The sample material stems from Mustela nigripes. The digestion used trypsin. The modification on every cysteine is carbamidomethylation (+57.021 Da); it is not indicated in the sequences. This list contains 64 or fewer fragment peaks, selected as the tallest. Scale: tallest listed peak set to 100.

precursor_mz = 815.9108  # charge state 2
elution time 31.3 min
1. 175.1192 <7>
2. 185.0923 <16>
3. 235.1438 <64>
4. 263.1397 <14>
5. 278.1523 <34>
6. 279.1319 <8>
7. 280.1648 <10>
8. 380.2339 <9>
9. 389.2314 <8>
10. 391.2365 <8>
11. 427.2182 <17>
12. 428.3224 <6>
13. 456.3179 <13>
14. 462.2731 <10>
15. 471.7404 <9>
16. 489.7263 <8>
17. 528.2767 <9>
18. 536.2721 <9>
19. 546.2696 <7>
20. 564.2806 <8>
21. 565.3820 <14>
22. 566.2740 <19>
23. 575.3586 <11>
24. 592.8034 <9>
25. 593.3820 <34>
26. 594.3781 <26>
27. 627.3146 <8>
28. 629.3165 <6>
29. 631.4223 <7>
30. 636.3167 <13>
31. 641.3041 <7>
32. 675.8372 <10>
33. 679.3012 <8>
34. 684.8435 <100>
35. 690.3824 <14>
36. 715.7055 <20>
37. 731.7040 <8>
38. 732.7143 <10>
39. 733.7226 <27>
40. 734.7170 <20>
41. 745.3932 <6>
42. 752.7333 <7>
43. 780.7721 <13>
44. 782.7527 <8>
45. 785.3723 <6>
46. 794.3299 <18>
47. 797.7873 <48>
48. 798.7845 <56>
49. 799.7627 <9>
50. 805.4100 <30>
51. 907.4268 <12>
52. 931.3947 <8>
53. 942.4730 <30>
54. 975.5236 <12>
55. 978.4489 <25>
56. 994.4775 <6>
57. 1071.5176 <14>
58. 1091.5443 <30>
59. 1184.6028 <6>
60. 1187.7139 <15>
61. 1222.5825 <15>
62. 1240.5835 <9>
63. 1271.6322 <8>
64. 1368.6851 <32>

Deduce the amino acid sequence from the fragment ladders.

The precursor m/z of 815.9108 at charge 2+ translates to a neutral mass of 1629.807 Da.

y ladder, read from the C-terminal end, beginning with water plus a proton (19.018):
y2 278.1523: +259.1345 = a gap, perhaps K + M
y3 391.2365: +113.0842 = L/I
y4 462.2731: +71.0366 = A
y5 575.3586: +113.0855 = L/I
y6 690.3824: +115.0238 = D
y7 805.4100: +115.0276 = tentatively D
y8 942.4730: +137.0630 = H
y9 1071.5176: +129.0446 = E
y10 1184.6028: +113.0852 = L/I
y11 1271.6322: +87.0294 = S
y12 1368.6851: +97.0529 = P
Beyond the last y ion, up to the whole peptide (MH+): 262.13 = a gap, perhaps V + Y

b series, N-terminal end first, starting from the mass of a proton (1.007):
b2 263.1397: +262.1324 = a gap, perhaps V + Y
b(n) 1240.5835: +977.4438 = an unread stretch
The gap from the last b ion to the whole peptide (MH+, less water) is 372.22, which corresponds to an unread stretch

Partial sequence: <gap 262.1324>PSLEH<gap 115.0276>DLAL<gap 259.1345>. L stands for leucine or isoleucine, which have the same mass.

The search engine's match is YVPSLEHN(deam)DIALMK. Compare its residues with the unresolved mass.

262.1324 Da is YV, whose residues add up to 262.132.
115.0276 Da is N(deam), whose residues add up to 115.027.
259.1345 Da is MK, whose residues add up to 259.135.
Whole peptide: calculated 1629.807 Da, measured 1629.807.

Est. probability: 99%
Peak annotations: y12^2 (684.84) | a2 (235.14) | y2 (278.15) | y12 (1368.69) | y7 (805.41) | y8 (942.47) | int PSLE (427.22) | int PS (185.09) | b11-H2O (1222.58) | y6 (690.38) | y9 (1071.52) | b2 (263.14) | y11^2 (636.32) | y5 (575.36) | y12-H2O^2 (675.84) | y4 (462.27) | y10^2 (592.80) | y8^2 (471.74) | b11 (1240.58) | int PSLEH (564.28) | y11-H2O^2 (627.31) | int PSLEHN(deam) (679.30) | y11 (1271.63) | y3 (391.24) | y10 (1184.60)